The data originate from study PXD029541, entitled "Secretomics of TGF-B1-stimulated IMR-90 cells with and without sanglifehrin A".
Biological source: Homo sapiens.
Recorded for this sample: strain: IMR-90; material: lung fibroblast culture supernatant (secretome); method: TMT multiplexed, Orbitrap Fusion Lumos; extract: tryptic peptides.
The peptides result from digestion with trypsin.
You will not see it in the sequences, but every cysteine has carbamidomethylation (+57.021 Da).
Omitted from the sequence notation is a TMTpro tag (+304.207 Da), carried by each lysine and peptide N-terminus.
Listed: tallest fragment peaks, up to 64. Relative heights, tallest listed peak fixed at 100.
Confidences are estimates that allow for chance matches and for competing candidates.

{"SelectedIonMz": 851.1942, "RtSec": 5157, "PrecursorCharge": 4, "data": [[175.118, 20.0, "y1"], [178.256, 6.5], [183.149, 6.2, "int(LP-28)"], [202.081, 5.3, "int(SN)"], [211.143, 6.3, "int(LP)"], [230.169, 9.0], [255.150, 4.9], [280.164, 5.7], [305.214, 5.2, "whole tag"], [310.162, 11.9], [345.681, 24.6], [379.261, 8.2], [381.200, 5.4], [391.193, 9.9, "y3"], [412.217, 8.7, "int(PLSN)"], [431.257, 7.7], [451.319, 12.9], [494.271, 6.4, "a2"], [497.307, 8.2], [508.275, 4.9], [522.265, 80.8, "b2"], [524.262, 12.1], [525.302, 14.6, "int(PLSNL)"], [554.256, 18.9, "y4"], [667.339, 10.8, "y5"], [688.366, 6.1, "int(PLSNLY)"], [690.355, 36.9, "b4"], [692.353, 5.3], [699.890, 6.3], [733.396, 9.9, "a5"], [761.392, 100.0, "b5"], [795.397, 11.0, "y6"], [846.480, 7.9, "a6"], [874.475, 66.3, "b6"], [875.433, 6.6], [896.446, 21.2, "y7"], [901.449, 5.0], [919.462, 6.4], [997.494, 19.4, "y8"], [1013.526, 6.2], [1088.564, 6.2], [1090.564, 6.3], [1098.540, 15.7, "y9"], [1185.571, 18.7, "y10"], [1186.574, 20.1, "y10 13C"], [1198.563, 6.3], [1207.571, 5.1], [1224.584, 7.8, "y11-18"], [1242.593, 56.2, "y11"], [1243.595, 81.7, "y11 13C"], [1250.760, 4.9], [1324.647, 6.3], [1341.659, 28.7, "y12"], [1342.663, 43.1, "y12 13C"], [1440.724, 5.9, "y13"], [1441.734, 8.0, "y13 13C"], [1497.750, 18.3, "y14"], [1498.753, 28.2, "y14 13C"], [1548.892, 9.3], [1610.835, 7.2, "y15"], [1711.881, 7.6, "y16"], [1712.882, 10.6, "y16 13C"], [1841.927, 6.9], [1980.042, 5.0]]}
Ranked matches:
  GCPAALPLSNLYETLGVVGSTTTQLYTDR 0.99
Modified residues: only the fixed ones
Formula: C143[13C]7H242N36[15N]2O49S
Theoretical neutral mass: 3400.7509 Da
Error: -0.9 ppm
Share of listed intensity explained: 79%
Backbone bonds with an ion: 19 of 28
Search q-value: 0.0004
Protein: Transforming growth factor-beta-induced protein ig-h3 (TGFBI, Q15582)
Species: Homo sapiens